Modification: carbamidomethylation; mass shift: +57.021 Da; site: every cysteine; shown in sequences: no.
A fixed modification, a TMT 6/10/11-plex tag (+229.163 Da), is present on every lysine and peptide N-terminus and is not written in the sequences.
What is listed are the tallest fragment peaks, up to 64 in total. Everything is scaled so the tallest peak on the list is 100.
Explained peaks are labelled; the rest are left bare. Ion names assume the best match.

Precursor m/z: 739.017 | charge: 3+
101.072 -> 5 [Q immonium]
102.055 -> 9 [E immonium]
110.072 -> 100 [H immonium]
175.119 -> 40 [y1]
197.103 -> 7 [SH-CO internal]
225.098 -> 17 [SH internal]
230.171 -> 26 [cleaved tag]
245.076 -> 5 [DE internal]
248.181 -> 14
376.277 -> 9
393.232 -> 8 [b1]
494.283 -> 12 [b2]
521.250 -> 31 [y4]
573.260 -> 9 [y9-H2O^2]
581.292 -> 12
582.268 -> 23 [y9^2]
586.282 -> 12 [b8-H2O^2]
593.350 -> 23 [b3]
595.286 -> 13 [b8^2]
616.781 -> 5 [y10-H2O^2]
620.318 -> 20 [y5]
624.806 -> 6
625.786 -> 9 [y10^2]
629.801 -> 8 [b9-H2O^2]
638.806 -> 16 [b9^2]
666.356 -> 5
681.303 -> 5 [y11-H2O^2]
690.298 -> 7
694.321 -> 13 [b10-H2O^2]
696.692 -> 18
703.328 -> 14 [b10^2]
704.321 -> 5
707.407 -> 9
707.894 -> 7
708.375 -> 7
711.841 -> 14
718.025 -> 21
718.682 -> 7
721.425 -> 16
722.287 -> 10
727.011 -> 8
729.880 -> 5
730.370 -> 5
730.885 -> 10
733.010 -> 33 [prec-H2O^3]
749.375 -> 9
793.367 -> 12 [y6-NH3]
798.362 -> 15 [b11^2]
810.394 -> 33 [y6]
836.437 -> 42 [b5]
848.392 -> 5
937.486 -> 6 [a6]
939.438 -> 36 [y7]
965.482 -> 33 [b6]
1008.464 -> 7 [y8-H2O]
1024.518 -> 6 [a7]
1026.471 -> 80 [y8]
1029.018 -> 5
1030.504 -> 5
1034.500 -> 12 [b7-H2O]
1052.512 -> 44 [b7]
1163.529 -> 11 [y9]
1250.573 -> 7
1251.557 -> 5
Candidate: YTVQDESHSEW(+3.99)VSCVR, high, 90%
Modified residues: oxidation to kynurenine on W11; Formula: C91[13C]4H144N25[15N]O33S; Matched intensity: 78%; Bond coverage: 12 of 15; Residues the ladder does not order: Q4-D5, S13-V15

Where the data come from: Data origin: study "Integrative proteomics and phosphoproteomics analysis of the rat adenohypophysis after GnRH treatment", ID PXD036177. The sample under study is from Rattus norvegicus. Recorded for this sample: material: adenohypophysis; multiplexed conditions: negative control and GnRH (gonadorelin) treated. Digest: trypsin. Instrument: Q Exactive HF, HCD.